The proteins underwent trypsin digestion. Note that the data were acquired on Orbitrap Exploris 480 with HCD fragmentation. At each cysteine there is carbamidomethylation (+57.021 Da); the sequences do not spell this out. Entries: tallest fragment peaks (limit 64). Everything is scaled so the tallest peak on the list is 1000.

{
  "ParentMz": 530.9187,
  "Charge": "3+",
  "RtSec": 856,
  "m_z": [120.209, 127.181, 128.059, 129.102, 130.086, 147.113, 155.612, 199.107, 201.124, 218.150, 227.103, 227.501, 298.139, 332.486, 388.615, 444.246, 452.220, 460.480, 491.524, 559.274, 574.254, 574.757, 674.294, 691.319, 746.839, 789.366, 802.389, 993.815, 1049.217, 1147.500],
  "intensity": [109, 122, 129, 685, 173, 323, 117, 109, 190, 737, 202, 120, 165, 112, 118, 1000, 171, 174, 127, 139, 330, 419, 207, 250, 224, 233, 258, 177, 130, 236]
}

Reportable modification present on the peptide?
No, there is none to report.

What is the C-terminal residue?
Lysine (K)

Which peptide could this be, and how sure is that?
* VERECKTEDPEAK - firm

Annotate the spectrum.
ion	m/z
y1-H2O+	129.102
y1-NH3+	130.086
y1+	147.113
int. PE-CO	199.107
a2+	201.124
y2+	218.150
int. PE	227.103
int. PEA	298.139
y4+	444.246
b7++	452.220
y5+	559.274
b9++	574.254
b9++ M+1	574.757
b5+	674.294
y7+	789.366
b6+	802.389
b9+	1147.500

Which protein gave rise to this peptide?
Chromodomain-helicase-DNA-binding protein 7 (LOC113501251, A0A7E5WBN9), residues 1268 to 1280.

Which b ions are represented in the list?
b5, b6, b7 and b9.

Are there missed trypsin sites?
2 altogether: after R3 and K6.

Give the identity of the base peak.
Identity of m/z 444.246: y4+ - the last 4 residues (PEAK), charge 1+.